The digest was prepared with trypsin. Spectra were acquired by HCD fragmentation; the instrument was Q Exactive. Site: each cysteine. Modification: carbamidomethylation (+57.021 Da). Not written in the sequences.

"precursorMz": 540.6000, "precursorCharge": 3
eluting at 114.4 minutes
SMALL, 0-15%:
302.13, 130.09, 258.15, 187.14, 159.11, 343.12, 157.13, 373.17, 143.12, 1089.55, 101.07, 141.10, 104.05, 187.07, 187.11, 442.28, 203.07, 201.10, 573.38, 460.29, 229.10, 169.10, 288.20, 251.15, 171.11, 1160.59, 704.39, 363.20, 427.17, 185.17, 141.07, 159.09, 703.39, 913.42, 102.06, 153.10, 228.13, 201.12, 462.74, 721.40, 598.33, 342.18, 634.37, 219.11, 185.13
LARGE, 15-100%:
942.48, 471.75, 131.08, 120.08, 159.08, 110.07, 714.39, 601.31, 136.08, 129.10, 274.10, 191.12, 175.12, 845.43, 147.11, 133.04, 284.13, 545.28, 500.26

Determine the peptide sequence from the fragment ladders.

The precursor's neutral mass is 1618.778 Da, given m/z 540.6000 and charge 3+.

From a start of water plus a proton (19.018), the y ions read from the C-terminal end:
y1 175.12: +156.10 = R
y3 363.20: +188.08 = a mass that would fit G + M, or S + T
y4 500.26: +137.06 = H
y5 601.31: +101.05 = T
y6 714.39: +113.08 = L/I
y7 845.43: +131.04 = M
y8 942.48: +97.05 = P
y9 1089.55: +147.07 = F
y10 1160.59: +71.04 = A
Remainder from the last y ion to MH+: 459.20 = a stretch of undetermined residues

b series from the N-terminal end, starting value H+ (1.007):
b2 159.08: +158.07 = a mass that would fit A + S, or G + T
b3 274.10: +115.02 = D

From b 274.10, y 1160.59 and the neutral mass: 186.10 = a mass that would fit S + V

These singly charged ions give only part of the sequence: [158.07 Da]D[186.10 Da]AFPMLTH[188.08 Da]R. L is written for L/I.

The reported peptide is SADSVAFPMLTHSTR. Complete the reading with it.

158.07: SA, 158.069 by calculation
186.10: SV, 186.100 by calculation
188.08: ST, 188.080 by calculation
Total: 1618.777 Da calculated, 1618.778 Da from the precursor.

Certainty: 99%
Explained peaks: 942.48 (y8); 471.75 (y8++); 131.08 (a2); 120.08 (imm. F); 159.08 (b2); 110.07 (imm. H); 714.39 (y6); 601.31 (y5); 274.10 (b3); 191.12 (int AF-CO); 175.12 (y1); 845.43 (y7); 284.13 (int DSV-H2O); 545.28 (y9++); 500.26 (y4); 302.13 (int DSV); 258.15 (int SVA); 159.11 (int SV-CO); 343.12 (b4-H2O); 373.17 (int ADSV); 143.12 (int VA-CO); 1089.55 (y9); 104.05 (imm. M); 187.07 (int AD); 187.11 (int SV); 203.07 (int DS); 201.10 (int PM-CO); 229.10 (int PM); 169.10 (int SV-H2O); 171.11 (int VA); 1160.59 (y10); 363.20 (y3); 141.07 (b2-H2O); 462.74 (y8-H2O++); 342.18 (int PML); 219.11 (int AF)